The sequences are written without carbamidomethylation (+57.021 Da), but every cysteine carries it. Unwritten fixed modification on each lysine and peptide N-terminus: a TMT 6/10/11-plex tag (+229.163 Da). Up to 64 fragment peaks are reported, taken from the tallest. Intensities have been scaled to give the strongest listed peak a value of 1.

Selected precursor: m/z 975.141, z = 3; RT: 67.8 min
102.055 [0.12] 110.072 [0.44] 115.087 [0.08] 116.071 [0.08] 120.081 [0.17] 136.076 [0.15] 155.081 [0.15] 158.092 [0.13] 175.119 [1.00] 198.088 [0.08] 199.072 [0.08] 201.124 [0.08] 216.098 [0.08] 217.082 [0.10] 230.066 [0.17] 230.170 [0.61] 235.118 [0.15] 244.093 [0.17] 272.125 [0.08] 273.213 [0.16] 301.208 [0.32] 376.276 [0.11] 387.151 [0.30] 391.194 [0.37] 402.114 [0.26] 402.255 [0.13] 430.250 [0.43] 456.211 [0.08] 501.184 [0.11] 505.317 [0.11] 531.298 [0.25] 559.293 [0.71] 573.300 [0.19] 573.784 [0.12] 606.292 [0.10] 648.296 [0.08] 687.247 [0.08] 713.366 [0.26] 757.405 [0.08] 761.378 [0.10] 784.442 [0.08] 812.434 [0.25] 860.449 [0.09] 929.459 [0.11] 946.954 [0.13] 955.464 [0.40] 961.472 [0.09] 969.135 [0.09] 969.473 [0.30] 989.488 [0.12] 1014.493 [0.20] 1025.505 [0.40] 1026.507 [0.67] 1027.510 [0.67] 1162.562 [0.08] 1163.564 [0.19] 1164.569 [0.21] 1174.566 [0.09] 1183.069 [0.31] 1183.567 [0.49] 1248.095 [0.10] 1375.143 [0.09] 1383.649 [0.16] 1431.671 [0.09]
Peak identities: y1 +R 175.119 | y3 +SE 391.194 | y5 +QE 648.296 | y6 +L 761.378 | y7 +V 860.449 | y8 +E 989.488 | y9 2+ +R 573.300 | y16 2+ 955.464 | y21 2+ 1183.069 | b1 +A 301.208 | b2 +E 430.250 | b3 +E 559.293 | b5 +PG 713.366 | b6 +V 812.434 | b8 +SD 1014.493 | b23 2+ 1375.143 | y1-NH3 158.092 | y12-NH3 1431.671 | y16-NH3 2+ 946.954 | a1 273.213 | a2 402.255 | a3 531.298 | a6 784.442 | parent-H2O 3+ 969.135 | parent-NH3 3+ 969.473 | internal PG 155.081 | internal QS-H2O 198.088 | internal SE-H2O 199.072 | internal QS 216.098 | internal SE 217.082 | internal DQ 244.093 | internal PGVSD 456.211 | imm E 102.055 | imm F 120.081 | tag ion 230.170 | y21 2+ 13C 1183.567
Peptide candidates:
1. AEEPGVSDQSVFSSEREVLQESER | 0.99
Bonds covered: 13 of 23 | Species: Mus musculus | Precursor neutral mass: 2922.401 Da | Order not fixed by the main ion series: P4-G5, S7-D8, Q9-E15, Q20-E21, S22-E23

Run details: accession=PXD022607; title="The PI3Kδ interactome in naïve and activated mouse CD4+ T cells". Sample origin: Mus musculus. Peptides were generated by digestion with trypsin. Spectra from Q Exactive Plus, fragmentation method HCD.